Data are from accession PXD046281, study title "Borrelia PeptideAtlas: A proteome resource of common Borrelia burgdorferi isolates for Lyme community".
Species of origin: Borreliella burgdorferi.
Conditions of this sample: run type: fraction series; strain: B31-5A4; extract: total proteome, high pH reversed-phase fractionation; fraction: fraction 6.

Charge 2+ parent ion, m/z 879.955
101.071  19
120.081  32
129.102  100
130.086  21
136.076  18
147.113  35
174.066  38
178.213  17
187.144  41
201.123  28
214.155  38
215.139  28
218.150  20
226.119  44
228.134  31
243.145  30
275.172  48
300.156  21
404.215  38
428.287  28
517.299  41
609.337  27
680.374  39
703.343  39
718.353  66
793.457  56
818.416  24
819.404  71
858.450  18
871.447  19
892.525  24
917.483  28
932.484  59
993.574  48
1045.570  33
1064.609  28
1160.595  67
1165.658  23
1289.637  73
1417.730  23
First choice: not identified
Observed mass: 1757.895 Da